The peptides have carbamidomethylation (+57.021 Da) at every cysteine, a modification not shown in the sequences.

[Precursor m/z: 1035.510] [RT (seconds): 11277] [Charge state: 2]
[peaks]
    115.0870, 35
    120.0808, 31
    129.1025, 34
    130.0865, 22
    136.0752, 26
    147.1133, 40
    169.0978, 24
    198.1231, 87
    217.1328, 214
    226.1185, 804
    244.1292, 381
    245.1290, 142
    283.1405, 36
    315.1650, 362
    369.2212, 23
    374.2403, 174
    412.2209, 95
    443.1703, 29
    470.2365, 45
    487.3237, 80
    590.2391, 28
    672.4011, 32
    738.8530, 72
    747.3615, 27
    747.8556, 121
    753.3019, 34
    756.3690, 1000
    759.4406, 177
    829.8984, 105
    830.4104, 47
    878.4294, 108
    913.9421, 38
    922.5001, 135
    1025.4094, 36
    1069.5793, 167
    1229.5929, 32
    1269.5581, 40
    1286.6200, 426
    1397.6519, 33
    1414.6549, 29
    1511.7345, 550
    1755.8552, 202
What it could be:
* (+43.01)-SLAPFPQGCFYSNALGGLK | 90%
Mods: carbamylation on the N-terminus
Calculated mass: 2069.0040 Da
Share of listed intensity explained: 94%
Bond coverage: 14 of 18
Measured neutral mass: 2069.005 Da
Fragment assignments:
120.08 → imm. F
129.10 → y1-H2O
130.09 → y1-NH3
136.08 → imm. Y
147.11 → y1
169.10 → internal AP
217.13 → internal PF-CO
226.12 → b2-H2O
244.13 → b2
245.13 → internal PF
283.14 → internal PQG
315.17 → b3
374.24 → y4
412.22 → b4
443.17 → internal PQGC
470.24 → internal PFPQ
487.32 → y5
590.24 → internal PQGCF
672.40 → y7
747.36 → y14-H2O++
747.86 → y14-NH3++
753.30 → internal PQGCFY
756.37 → y14++
759.44 → y8
829.90 → y15++
878.43 → y16++
913.94 → y17++
922.50 → y9
1069.58 → y10
1229.59 → y11
1286.62 → y12
1397.65 → y13-NH3
1414.65 → y13
1511.73 → y14
1755.86 → y16

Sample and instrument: Protease used: trypsin. Acquired on Q Exactive.